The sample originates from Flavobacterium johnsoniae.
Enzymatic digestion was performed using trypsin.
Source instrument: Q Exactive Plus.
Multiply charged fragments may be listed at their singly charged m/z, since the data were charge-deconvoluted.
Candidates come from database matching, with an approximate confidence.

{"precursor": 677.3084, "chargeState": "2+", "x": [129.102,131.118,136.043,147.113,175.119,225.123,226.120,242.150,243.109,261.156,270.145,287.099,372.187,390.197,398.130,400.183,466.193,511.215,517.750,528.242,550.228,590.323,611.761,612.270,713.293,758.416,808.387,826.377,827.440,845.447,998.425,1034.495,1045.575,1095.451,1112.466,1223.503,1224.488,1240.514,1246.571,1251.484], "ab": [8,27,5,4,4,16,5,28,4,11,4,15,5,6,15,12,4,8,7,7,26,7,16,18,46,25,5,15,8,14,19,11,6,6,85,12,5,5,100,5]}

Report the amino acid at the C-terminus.
K, lysine.

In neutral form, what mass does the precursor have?
1352.602 Da [(m/z − 1.00728) × 2].

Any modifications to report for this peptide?
Yes, list carbamidomethylation on D4 and carbamidomethylation on C7.

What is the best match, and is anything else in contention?
* IQND(+57.02)IYC(+57.02)ENK | 0.90

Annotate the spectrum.
147.113 (y(1)), 261.156 (y(2)), 390.197 (y(3)), 550.228 (y(4)), 713.293 (y(5)), 826.377 (y(6)), 998.425 (y(7)), 1112.466 (y(8)), 242.150 (b(2)), 528.242 (b(4)), 129.102 (y(1)-H2O), 372.187 (y(3)-H2O), 1095.451 (y(8)-NH3), 1223.503 (y(9)-NH3), 611.761 (y(9)-H2O²⁺), 225.123 (b(2)-NH3), 511.215 (b(4)-NH3), 243.109 (internal QN), 287.099 (internal ND(+57.02)), 400.183 (internal ND(+57.02)I)

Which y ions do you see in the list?
y1, y2, y3, y4, y5, y6, y7 and y8.

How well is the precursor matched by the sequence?
That is an error of -0.6 ppm, since the calculated m/z is 677.3088.

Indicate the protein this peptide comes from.
PKD domain containing protein (Fjoh_1123, A5FKW5), residues 924 to 933.

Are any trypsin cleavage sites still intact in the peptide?
There are none.